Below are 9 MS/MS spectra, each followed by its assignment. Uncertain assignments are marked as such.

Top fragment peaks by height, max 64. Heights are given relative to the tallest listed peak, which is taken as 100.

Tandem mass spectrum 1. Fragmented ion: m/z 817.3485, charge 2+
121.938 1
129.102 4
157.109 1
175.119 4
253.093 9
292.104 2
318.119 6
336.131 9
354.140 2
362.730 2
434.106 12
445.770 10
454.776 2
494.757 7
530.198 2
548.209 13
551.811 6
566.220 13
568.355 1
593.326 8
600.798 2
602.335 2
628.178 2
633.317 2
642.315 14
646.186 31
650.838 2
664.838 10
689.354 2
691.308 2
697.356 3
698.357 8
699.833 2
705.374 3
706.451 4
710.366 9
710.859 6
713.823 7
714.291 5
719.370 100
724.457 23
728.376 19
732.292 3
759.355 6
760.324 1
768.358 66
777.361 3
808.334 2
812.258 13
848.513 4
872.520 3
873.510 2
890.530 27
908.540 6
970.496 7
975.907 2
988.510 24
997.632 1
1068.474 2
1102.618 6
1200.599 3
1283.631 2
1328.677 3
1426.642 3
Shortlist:
  HDT(ph)PDPS(ph)PPRKAR (prob. 99%)
Chemical formula: C62H102N22O26P2
Species: Mus musculus
Precursor neutral mass: 1632.682 Da
Assigned peaks: y1 175.12, y6 724.46, y6^2 362.73, y8 988.51, y8^2 494.76, y10^2 600.80, y11^2 691.31, b2 253.09, b3 434.11, b5 646.19, y1-H2O 157.11, y8-H3PO4 890.53, y8-H2O 970.50, y8-H3PO4^2 445.77, y10-H3PO4 1102.62, y10-H3PO4^2 551.81, y11-H3PO4 1283.63, y11-H3PO4^2 642.32, y12-H3PO4^2 699.83, b3-H3PO4 336.13, b5-H3PO4 548.21, b5-H2O 628.18, b7-H3PO4 812.26, precursor-H3PO4^2 768.36, precursor-H2O^2 808.33

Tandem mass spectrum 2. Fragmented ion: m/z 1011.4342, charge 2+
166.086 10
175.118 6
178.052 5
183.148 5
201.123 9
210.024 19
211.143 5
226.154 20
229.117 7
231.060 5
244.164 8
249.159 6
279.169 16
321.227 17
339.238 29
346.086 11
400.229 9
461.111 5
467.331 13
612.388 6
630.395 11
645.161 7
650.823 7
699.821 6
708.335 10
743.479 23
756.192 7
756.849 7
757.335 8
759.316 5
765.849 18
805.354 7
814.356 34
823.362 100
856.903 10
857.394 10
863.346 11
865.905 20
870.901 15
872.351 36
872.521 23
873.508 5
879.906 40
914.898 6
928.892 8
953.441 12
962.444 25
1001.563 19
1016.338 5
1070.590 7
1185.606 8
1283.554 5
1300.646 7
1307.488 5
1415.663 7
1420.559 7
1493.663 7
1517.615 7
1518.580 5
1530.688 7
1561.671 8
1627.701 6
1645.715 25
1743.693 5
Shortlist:
  KPIKYLEES(ph)DDDDDLF (prob. 99%)
Chemical formula: C86H129N18O36P
Species: Mus musculus
Precursor neutral mass: 2020.854 Da
Assigned peaks: y1 166.09, y2 279.17, b2 226.15, b3 339.24, b4 467.33, b5 630.40, b6 743.48, b7 872.52, b8 1001.56, b14 1743.69, b14^2 872.35, b15^2 928.89, b3-H2O 321.23, b5-H2O 612.39, b9-H3PO4 1070.59, b10-H3PO4 1185.61, b11-H3PO4 1300.65, b11-H3PO4^2 650.82, b12-H3PO4 1415.66, b12-H3PO4^2 708.34, b13-H3PO4 1530.69, b13-H3PO4^2 765.85, b14-H3PO4 1645.72, b14-H3PO4^2 823.36, b14-H2O^2 863.35, b15-H3PO4^2 879.91, precursor-H3PO4^2 962.44, internal PI-CO 183.15, internal DL-CO 201.12, internal PI 211.14, internal DL 229.12, internal DD 231.06, internal DDD 346.09, internal DDDD 461.11

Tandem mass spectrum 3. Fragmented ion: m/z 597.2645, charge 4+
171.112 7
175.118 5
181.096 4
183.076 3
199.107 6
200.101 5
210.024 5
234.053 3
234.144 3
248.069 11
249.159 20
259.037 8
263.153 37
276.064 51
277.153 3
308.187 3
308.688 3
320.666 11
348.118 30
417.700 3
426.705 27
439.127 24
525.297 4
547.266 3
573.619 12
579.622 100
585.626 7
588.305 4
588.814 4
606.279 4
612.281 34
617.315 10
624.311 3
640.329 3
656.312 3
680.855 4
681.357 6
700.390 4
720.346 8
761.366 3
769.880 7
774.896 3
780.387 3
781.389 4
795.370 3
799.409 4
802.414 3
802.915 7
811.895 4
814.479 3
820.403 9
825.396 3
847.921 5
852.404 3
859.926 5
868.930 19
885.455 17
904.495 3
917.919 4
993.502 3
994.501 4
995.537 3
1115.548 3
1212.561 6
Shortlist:
  DC(cam)YIPTVQGRYT(ph)PDDHRGR (prob. 99%)
Chemical formula: C97H149N32O35PS
Species: Mus musculus
Precursor neutral mass: 2385.029 Da
Assigned peaks: y1 175.12, y4 525.30, y4^2 263.15, y5 640.33, y5^2 320.67, y7 852.40, y7^2 426.71, y15^2 917.92, y15^3 612.28, b2 276.06, b3 439.13, y7-H2O^2 417.70, y11-H3PO4^2 656.31, y12-H3PO4^2 720.35, y13-H3PO4^2 769.88, y14-H3PO4^2 820.40, y15-H3PO4^2 868.93, a2 248.07, internal PT-CO 171.11, internal PT-H2O 181.10, internal PT 199.11, internal YI-CO 249.16, internal YI 277.15

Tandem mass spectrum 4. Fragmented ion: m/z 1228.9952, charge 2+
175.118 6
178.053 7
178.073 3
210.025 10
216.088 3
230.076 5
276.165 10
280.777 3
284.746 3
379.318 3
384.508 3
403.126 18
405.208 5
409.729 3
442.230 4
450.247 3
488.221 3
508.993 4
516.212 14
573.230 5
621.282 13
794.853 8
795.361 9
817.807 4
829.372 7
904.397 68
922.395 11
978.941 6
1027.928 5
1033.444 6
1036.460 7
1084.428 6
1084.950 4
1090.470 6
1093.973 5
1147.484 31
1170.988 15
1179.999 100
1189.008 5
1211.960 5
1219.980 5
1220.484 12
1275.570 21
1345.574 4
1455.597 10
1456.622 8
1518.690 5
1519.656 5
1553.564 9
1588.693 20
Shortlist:
  (ac)-MDNLGES(ph)PTDKGGEPGESEETR (prob. 99%)
Chemical formula: C94H150N27O46PS
Species: Mus musculus
Precursor neutral mass: 2455.976 Da
Assigned peaks: y1 175.12, y2 276.17, y3 405.21, y5 621.28, y8 904.40, y9 1033.44, y10 1090.47, y11 1147.48, y12 1275.57, y15 1588.69, y15^2 794.85, y19^2 1027.93, y20^2 1084.95, b3 403.13, b4 516.21, b5 573.23, b14 1553.56, y16-H3PO4^2 829.37, y18-H3PO4^2 922.40, y19-H3PO4^2 978.94, b10-H3PO4 1084.43, b14-H3PO4 1455.60, a4 488.22, precursor-H3PO4^2 1180.00, precursor-H2O^2 1219.98, precursor-NH3^2 1220.48, internal DN 230.08, internal PTDK 442.23, y15^2 iso1 795.36, b14-H3PO4 iso1 1456.62

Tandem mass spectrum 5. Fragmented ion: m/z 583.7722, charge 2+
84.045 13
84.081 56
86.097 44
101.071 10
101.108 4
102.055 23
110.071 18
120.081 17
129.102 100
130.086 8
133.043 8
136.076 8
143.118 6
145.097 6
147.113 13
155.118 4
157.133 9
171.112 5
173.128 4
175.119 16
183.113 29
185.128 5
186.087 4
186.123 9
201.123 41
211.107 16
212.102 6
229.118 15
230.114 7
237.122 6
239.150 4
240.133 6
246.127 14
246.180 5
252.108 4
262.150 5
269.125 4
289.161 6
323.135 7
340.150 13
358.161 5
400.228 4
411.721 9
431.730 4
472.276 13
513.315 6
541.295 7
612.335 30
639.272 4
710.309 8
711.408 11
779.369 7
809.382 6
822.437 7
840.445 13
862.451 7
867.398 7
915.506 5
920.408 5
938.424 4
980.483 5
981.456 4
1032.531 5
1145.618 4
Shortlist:
  EVEVAS(ph)PEVK (prob. 99%)
Chemical formula: C47H80N11O21P
Species: Mus musculus
Precursor neutral mass: 1165.530 Da
Assigned peaks: y1 147.11, y2 246.18, y4 472.28, y5 639.27, y6 710.31, y7 809.38, y8 938.42, b2 229.12, b3 358.16, y1-H2O 129.10, y1-NH3 130.09, y5-H3PO4 541.30, y6-H3PO4 612.34, y7-H3PO4 711.41, y8-H3PO4 840.45, y8-H2O 920.41, b2-H2O 211.11, b3-H2O 340.15, a1 102.06, a2 201.12, Imm-E-H2O 84.05, Imm-K-NH3 84.08, Imm-K 101.11

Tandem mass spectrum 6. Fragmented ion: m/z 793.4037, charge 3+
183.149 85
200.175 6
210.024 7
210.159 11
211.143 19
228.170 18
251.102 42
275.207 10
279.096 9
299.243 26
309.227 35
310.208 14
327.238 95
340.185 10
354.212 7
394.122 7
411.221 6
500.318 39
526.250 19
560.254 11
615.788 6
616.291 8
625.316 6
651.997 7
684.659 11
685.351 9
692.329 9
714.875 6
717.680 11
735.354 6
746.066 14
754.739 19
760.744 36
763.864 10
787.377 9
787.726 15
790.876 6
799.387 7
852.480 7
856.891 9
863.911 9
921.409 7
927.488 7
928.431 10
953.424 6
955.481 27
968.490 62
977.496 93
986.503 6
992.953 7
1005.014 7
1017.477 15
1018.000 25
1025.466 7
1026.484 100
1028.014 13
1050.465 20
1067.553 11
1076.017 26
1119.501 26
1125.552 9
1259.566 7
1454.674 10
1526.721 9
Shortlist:
  KVVPLEADGGTTGKEQTS(ph)PQKK (prob. 90%)
  KVVPLEADGGTTGKEQT(ph)SPQKK (prob. 5%)
These differ only in where the modification sits.
Chemical formula: C98H169N28O38P
Species: Mus musculus
Precursor neutral mass: 2377.189 Da
Assigned peaks, taking the likeliest candidate: y2 275.21, y4 500.32, y8 1025.47, y13^2 735.35, y14 1526.72, y14^2 763.86, y16^2 856.89, y17^2 921.41, y19^2 1026.48, y19^3 684.66, y20^2 1076.02, y20^3 717.68, y21^2 1125.55, b2 228.17, b3 327.24, b8 852.48, y8-H3PO4 927.49, y14-H3PO4^2 714.88, y19-H3PO4^2 977.50, y19-H2O^2 1017.48, b2-H2O 210.16, b2-NH3 211.14, b3-H2O 309.23, b3-NH3 310.21, a2 200.18, a3 299.24, precursor-H3PO4^3 760.74, precursor-NH3^3 787.73, internal PLE 340.19, internal PQK 354.21, internal PLEA 411.22, internal PLEAD 526.25

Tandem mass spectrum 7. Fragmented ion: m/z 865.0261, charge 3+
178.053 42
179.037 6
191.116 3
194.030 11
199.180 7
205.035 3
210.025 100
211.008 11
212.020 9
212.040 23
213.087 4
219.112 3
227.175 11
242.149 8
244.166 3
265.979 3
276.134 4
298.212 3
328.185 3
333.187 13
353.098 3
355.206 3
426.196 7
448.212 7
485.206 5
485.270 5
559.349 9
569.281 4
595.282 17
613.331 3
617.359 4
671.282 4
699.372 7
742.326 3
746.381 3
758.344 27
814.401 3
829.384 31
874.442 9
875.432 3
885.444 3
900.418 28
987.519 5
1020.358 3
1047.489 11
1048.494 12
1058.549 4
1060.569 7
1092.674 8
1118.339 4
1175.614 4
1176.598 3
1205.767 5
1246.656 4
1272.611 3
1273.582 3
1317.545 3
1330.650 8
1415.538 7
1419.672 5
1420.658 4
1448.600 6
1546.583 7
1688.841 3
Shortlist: none found
Precursor neutral mass: 2592.056 Da

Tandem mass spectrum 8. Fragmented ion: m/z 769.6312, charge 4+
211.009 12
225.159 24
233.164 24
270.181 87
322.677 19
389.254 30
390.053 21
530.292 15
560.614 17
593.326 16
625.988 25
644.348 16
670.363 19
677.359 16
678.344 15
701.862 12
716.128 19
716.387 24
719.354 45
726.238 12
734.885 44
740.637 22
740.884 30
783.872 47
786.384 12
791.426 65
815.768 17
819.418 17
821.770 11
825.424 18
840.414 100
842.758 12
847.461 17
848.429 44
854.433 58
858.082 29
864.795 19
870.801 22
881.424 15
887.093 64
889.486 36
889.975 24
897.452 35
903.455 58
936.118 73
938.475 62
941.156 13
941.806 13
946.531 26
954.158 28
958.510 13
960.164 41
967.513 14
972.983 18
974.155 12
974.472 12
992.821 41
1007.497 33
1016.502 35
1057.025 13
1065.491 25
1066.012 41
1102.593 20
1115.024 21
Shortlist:
  VGLFSSQKVSS(ph)PVLETVQQRT(ph)PSRER (prob. 65%)
  VGLFSSQKVSS(ph)PVLET(ph)VQQRTPSRER (prob. 25%)
These differ only in where the modification sits.
Species: Mus musculus
Precursor neutral mass: 3074.496 Da
Assigned peaks, taking the likeliest candidate: y5 644.35, y5^2 322.68, y12^2 783.87, y13^2 840.41, y13^3 560.61, y15^2 938.48, y15^3 625.99, y17^2 1065.49, y18^2 1115.02, y19^3 786.38, y21^3 858.08, y22^3 887.09, y23^3 936.12, y25^3 992.82, b3 270.18, b8 847.46, b9 946.53, y11-H3PO4^2 670.36, y12-H3PO4^2 734.89, y13-H3PO4^2 791.43, y15-H3PO4^2 889.49, y16-H3PO4^2 972.98, b11-H3PO4 1102.59, y15-H3PO4^2 iso1 889.98

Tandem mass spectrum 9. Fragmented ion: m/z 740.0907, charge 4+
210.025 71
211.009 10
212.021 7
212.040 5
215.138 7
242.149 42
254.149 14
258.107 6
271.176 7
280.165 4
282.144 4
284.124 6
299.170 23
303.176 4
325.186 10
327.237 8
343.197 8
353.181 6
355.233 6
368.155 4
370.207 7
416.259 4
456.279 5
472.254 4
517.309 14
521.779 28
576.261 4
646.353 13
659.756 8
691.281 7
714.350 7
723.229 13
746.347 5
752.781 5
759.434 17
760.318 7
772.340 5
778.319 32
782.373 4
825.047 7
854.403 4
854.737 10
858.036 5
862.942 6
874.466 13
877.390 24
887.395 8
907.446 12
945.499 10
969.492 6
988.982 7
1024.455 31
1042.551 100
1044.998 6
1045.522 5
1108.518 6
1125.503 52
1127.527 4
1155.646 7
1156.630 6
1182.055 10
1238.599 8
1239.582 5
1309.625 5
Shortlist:
  ANIAQEQQYGS(ph)HEEHLPADLETLQR (prob. 98%)
Chemical formula: C122H190N37O47P
Species: Mus musculus
Precursor neutral mass: 2956.334 Da
Assigned peaks: y2 303.18, y3 416.26, y4 517.31, y5 646.35, y6 759.43, y7 874.47, y8 945.50, y9 1042.55, y9^2 521.78, y10 1155.65, b3 299.17, b4 370.21, y16-H3PO4^2 907.45, y17-H3PO4^2 988.98, b3-NH3 282.14, b4-NH3 353.18, a3 271.18, internal PAD 284.12, internal TLQ-H2O 325.19, internal TLQ 343.20, y10 iso1 1156.63

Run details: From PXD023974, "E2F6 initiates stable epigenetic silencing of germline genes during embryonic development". The sample was obtained from Mus musculus. Anti-HA microbead immunoprecipitation from 1 mg nuclear extract, SDS elution, methanol/ammonium acetate precipitation, trypsin digestion; nanoLC-MS/MS on EASY-nLC 1000 with Q Exactive Plus, 160 min gradient; Mascot/Proline identification, spectral count quantification. Spectra from Q Exactive Plus.